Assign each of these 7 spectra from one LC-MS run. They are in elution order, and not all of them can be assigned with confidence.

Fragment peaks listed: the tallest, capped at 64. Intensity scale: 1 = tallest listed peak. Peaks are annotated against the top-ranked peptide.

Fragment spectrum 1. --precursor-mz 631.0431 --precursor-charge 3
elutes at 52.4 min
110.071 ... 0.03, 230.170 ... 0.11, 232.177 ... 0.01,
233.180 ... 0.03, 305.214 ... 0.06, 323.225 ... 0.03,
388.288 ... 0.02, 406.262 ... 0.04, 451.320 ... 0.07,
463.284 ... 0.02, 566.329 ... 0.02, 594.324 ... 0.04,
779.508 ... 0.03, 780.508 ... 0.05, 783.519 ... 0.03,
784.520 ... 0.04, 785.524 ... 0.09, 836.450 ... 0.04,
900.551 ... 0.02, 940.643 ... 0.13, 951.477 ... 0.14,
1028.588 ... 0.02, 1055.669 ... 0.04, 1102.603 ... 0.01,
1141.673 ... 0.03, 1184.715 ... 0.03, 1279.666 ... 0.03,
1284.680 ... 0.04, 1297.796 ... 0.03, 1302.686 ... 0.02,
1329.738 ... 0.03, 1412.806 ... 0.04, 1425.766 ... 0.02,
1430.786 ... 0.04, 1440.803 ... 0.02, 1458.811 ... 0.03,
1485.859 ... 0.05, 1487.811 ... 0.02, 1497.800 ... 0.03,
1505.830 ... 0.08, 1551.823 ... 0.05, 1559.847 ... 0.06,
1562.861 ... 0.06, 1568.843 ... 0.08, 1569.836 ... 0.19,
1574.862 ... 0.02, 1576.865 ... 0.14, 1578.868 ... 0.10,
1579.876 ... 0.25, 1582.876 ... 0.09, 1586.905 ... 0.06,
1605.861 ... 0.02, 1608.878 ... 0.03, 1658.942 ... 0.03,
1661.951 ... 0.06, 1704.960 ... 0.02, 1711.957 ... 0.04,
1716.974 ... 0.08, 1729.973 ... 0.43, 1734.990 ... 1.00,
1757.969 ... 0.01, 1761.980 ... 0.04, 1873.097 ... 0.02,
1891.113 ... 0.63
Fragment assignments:
305.21 whole tag
406.26 b1
451.32 y1
463.28 b2
566.33 a3
594.32 b3
836.45 b5
940.64 y3
951.48 b6
1055.67 y4
1184.72 y5
1297.80 y6
1412.81 a8
1440.80 b8
1485.86 y8
1891.11 p
Match: [TMTpro]-TGMLEDGK[TMTpro]K[TMTpro], probability 90%
Modified residues: a TMTpro tag on the N-terminus, a TMTpro tag on K8 and a TMTpro tag on K9; Bond coverage: 7 of 8; Specificity: one end was not made by the enzyme

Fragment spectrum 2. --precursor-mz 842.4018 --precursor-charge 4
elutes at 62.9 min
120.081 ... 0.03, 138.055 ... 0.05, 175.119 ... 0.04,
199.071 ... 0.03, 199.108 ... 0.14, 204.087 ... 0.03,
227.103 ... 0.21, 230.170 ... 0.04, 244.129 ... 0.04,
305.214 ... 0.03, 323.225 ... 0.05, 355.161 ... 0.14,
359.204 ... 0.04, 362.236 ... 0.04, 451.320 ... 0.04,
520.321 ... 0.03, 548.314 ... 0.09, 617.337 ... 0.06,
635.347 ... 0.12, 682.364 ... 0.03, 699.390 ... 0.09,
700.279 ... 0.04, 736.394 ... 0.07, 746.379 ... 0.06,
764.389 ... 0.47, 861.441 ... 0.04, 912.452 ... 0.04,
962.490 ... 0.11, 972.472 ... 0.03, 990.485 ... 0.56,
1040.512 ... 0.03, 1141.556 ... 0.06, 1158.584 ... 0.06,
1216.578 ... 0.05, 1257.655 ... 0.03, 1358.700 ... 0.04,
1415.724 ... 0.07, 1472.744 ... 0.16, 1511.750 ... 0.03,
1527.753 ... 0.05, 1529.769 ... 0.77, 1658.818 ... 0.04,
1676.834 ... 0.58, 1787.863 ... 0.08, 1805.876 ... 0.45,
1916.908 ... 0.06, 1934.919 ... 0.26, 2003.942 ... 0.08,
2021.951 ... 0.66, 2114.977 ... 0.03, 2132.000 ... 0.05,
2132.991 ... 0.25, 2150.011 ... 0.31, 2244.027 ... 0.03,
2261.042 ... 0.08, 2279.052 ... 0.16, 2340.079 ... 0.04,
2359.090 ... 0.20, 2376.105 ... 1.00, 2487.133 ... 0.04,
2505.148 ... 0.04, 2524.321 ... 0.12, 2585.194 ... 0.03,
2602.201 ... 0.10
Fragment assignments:
120.08 imm. F
175.12 y1
199.11 EP-CO internal
227.10 EP internal
305.21 whole tag
355.16 PEQ internal
359.20 y3
362.24 b1
520.32 a2
548.31 b2
617.34 b3-H2O
635.35 b3
682.36 y6-NH3
699.39 y6
700.28 PEQSEE internal
736.39 a4
746.38 b4-H2O
764.39 b4
861.44 b5
912.45 y8-NH3
962.49 a6
972.47 b6-H2O
990.49 b6
1040.51 y9-NH3
1141.56 y10-NH3
1158.58 y10
1216.58 b8
1257.66 y11
1358.70 y12
1415.72 y13
1472.74 y14
1511.75 y15-H2O
1529.77 y15
1658.82 y16-H2O
1676.83 y16
1787.86 y17-H2O
1805.88 y17
1916.91 y18-H2O
1934.92 y18
2003.94 y19-H2O
2021.95 y19
2132.00 y20-H2O
2132.99 y20-NH3
2150.01 y20
2261.04 y21-H2O
2279.05 y21
2359.09 y22-NH3
2376.11 y22
2487.13 y23-H2O
2505.15 y23
2585.19 y24-NH3
2602.20 y24
Match: [TMTpro]-GWSEPEPEQSEEFGGGTVTQTESPRPSR selected as M+1, probability 99%
Modified residues: a TMTpro tag on the N-terminus; Bond coverage: 21 of 27

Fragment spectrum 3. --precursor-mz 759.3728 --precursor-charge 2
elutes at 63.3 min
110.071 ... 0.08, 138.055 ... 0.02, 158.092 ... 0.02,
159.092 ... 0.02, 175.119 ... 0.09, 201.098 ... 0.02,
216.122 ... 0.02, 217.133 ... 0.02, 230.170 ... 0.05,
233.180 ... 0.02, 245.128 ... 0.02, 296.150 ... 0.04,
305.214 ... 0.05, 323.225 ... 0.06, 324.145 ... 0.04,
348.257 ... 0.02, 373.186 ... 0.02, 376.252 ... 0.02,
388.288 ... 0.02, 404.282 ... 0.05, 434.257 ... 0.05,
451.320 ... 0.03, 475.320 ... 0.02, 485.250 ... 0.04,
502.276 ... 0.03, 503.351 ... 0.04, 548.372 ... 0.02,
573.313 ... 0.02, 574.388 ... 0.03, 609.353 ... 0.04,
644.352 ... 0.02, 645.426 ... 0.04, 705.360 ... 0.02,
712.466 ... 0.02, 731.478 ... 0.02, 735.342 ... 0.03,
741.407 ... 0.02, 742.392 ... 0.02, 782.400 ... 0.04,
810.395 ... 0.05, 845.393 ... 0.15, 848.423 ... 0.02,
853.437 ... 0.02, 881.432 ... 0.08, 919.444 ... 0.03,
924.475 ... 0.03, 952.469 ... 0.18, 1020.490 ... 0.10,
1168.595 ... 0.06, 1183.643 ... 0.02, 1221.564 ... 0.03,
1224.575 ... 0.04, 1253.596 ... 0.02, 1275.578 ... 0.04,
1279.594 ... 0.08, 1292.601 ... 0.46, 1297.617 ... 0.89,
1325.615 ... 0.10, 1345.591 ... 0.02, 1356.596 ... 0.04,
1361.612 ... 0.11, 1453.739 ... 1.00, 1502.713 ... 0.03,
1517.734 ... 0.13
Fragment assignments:
158.09 y1-NH3
159.09 imm. W
175.12 y1
305.21 whole tag
434.26 b1
502.28 y4-CH4SO
573.31 y5-CH4SO
644.35 y6-CH4SO
782.40 a4
810.40 b4
853.44 a5
881.43 b5
919.44 y8-CH4SO
924.48 a6
952.47 b6
1020.49 y9-CH4SO
1325.62 b9-H2O
1517.73 p
Match: [TMTpro]-ETGW[Dioxidation]AAPFM[Oxidation]R, probability 35% or something else, probability 65%

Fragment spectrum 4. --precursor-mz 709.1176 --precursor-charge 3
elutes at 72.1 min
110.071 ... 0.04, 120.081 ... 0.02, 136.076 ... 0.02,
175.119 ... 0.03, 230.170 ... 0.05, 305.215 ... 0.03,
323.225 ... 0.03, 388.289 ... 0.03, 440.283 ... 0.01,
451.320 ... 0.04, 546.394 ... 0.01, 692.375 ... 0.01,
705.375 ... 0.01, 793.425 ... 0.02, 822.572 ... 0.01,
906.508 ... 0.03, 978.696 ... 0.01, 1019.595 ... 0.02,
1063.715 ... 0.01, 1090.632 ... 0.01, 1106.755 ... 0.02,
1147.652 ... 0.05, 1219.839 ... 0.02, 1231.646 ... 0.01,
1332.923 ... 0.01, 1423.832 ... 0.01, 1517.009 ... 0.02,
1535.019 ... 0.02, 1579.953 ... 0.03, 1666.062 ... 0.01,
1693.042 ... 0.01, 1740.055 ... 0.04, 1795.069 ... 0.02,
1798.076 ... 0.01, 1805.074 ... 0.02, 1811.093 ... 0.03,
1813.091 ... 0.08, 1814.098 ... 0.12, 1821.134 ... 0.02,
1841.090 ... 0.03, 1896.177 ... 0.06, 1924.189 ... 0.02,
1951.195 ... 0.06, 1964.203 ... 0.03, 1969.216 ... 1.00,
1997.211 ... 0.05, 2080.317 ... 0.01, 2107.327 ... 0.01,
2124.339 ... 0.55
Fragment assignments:
175.12 y1
305.22 whole tag
546.39 b2
692.38 y6
793.43 y7
906.51 y8
978.70 b3
1019.60 y9
1090.63 y10
1106.76 b5
1147.65 y11
1219.84 b6
1332.92 b7
1517.01 b9-H2O
1535.02 b9
1579.95 y12
1666.06 b10
1693.04 y13
Match: K[TMTpro]LK[TMTpro]GAILTTMLATR, probability 80% or [TMTpro]-KLK[TMTpro]GAILTTMLATR, probability 10%
The fragments leave the site open.

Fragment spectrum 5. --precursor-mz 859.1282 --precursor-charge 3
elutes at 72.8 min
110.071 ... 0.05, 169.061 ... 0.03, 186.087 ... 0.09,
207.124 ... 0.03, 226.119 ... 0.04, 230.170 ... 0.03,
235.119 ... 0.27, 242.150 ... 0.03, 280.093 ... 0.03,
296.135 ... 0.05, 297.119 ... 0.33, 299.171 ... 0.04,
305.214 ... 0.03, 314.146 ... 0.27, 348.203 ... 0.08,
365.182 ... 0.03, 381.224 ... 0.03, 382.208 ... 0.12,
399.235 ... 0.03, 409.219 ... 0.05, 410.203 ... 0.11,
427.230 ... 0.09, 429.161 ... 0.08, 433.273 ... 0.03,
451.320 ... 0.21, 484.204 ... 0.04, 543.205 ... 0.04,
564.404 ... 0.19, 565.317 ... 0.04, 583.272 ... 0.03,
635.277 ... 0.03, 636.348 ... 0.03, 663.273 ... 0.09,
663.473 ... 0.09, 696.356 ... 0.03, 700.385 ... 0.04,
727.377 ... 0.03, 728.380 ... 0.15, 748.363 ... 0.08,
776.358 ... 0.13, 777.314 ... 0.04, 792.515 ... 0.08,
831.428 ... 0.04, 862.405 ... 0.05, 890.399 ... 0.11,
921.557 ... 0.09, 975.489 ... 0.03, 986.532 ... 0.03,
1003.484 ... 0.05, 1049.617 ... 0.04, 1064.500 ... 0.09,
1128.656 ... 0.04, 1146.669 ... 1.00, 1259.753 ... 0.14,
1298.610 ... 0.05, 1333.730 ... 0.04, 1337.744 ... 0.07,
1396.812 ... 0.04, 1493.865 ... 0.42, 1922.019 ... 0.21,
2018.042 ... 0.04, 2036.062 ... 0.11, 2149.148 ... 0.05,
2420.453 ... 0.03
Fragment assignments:
110.07 imm. H
169.06 b2-NH3
186.09 b2
207.12 PH-CO internal
226.12 PQ internal
235.12 PH internal
242.15 QI internal
296.14 b3-H2O
297.12 b3-NH3
299.17 GQI internal
305.21 whole tag
314.15 b3
348.20 PHL internal
399.24 a4
409.22 b4-H2O
410.20 b4-NH3
427.23 b4
429.16 PSED internal
451.32 y1
484.20 PQEE internal
564.40 y2
583.27 PQEEV internal
636.35 b6-H2O
663.27 PSEDPH internal
663.47 y3
696.36 PQEEVL internal
792.52 y4
921.56 y5
1049.62 y6
1064.50 b10-H2O
1128.66 y7-H2O
1146.67 y7
1259.75 y8
1298.61 b12-H2O
1396.81 y9
1493.87 y10
1922.02 y14
2018.04 y15-H2O
2036.06 y15
2149.15 y16
Match: QGQIINPSEDPHLPQEEVLK[TMTpro], probability 99%
Modified residues: a TMTpro tag on K20; Bond coverage: 15 of 19

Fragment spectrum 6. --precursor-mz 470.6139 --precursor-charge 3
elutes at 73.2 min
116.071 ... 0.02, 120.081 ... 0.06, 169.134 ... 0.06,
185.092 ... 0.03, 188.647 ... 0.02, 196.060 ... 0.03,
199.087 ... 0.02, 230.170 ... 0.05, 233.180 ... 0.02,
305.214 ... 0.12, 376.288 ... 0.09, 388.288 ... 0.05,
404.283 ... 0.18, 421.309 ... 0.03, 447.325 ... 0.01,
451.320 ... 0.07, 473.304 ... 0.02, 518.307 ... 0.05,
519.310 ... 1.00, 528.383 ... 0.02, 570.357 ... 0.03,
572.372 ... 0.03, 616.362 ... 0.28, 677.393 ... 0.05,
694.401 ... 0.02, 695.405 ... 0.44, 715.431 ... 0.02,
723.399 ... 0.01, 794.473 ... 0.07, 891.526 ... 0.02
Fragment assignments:
120.08 imm. F
305.21 whole tag
376.29 a1
404.28 b1
451.32 y1
519.31 b2
616.36 b3
677.39 y3-H2O
695.41 y3
715.43 b4
794.47 y4
891.53 y5
Match: [TMTpro]-VDPVN[Ammonia-loss]FK[TMTpro], probability 75% or something else, probability 25%

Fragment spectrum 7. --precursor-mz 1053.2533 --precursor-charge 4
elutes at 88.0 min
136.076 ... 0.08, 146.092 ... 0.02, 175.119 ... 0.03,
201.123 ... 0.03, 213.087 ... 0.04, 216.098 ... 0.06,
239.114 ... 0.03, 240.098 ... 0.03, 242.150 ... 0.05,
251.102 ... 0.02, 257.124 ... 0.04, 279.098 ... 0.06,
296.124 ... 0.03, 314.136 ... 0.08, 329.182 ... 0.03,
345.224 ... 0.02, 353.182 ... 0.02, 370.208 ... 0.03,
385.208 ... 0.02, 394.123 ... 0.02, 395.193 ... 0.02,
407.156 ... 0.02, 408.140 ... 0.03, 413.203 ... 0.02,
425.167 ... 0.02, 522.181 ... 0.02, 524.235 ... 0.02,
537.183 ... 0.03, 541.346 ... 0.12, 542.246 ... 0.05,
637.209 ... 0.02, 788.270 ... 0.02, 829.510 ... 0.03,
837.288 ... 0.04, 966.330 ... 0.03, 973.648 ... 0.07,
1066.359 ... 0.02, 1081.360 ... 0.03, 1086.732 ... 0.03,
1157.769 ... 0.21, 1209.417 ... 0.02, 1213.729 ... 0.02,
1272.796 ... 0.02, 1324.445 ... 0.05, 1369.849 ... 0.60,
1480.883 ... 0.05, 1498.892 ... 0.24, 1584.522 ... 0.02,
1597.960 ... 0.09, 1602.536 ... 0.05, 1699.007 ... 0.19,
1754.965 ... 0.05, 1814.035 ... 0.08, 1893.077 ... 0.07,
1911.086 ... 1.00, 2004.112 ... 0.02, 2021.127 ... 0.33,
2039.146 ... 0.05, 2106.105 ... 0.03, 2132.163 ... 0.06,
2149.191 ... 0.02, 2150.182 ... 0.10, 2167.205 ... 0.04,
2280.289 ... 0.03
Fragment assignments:
136.08 imm. Y
175.12 y1
201.12 LS internal
213.09 PD internal
216.10 SQ internal
242.15 QL internal
251.10 a2
257.12 QQ internal
279.10 b2
296.12 PDT-H2O internal
314.14 PDT internal
329.18 LSQ internal
345.22 y3
370.21 QLQ internal
394.12 DYD internal
407.16 QDY internal
408.14 b3
413.20 PDTV internal
522.18 DQDY internal
537.18 b4
541.35 y5
542.25 PDTVE internal
829.51 PDAIK[TMTpro] internal
837.29 b8
966.33 b9
973.65 y6
1081.36 b10
1086.73 y7
1157.77 y8
1209.42 b11
1272.80 y9
1324.45 b12
1369.85 y10
1480.88 y11-H2O
1498.89 y11
1584.52 b14-H2O
1597.96 y12
1602.54 b14
1699.01 y13
1814.04 y14
1893.08 y15-H2O
1911.09 y15
2021.13 y16-H2O
2039.15 y16
2149.19 y17-H2O
2150.18 y17-NH3
2167.21 y17
2280.29 y18
Match: YDEEGGGEEDQDYDLSQLQQPDTVEPDAIK[TMTpro]PVGIR, probability 99%
Modified residues: a TMTpro tag on K30; Bond coverage: 25 of 34

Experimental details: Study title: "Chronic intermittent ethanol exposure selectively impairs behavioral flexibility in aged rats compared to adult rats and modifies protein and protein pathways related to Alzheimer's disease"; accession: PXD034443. Sample organism: Rattus norvegicus. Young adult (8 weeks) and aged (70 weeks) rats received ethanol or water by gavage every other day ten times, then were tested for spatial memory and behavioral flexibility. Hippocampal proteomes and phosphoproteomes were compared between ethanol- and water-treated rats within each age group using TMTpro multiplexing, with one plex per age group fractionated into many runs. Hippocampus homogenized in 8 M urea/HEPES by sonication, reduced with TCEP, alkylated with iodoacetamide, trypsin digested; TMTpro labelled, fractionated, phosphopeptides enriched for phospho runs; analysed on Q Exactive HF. Sample conditions: material: hippocampus; time: young adult (8 weeks old at start); tmt mix: ethanol gavage and water gavage rats; fraction: 7. Enzymatic digestion was performed using trypsin. The mass spectrometer used for acquisition was Q Exactive HF.